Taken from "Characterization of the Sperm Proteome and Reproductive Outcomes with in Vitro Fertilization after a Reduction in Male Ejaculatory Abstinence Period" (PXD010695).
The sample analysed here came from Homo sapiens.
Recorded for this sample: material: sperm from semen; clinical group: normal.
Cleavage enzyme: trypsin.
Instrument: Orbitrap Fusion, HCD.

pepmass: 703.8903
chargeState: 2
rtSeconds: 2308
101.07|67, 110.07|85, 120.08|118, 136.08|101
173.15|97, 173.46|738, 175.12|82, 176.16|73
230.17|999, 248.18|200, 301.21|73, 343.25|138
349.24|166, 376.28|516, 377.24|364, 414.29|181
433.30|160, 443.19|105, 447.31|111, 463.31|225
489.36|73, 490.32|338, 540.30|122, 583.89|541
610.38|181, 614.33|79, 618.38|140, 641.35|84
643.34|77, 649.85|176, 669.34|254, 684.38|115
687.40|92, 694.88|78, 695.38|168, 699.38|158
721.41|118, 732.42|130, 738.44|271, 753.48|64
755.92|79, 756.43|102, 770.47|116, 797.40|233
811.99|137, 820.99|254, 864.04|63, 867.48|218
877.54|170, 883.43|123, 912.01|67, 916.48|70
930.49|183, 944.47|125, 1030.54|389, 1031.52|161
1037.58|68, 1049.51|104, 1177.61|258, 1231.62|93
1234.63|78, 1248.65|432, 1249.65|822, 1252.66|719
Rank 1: (tmt)-FYEQFSK(tmt) 99%
PTMs: a TMT 6/10/11-plex tag on the N-terminus and a TMT 6/10/11-plex tag on K7 | Elemental formula: C62[13C]8H101N11[15N]2O17 | Calculated mass: 1405.7647 Da | Mass error: +0.9 ppm | Share of listed intensity explained: 38% | Bond coverage: 6 of 6 | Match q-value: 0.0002 | From protein: Heat shock protein HSP 90-alpha (HSP90AA1, P07900) | Residues: 437-443 | Neutral mass: 1405.766 Da
Marked peaks: {"immonium Q": 101.07, "immonium F": 120.08, "immonium Y": 136.08, "intact tag": 230.17, "a1": 349.24, "y1": 376.28, "b1": 377.24, "y2": 463.31, "b2": 540.30, "y3": 610.38, "a3": 641.35, "b3": 669.34, "prec-H2O 2+": 694.88, "prec-NH3 2+": 695.38, "y4-NH3": 721.41, "y4": 738.44, "b4": 797.40, "y5": 867.48, "a5": 916.48, "b5": 944.47, "y6": 1030.54}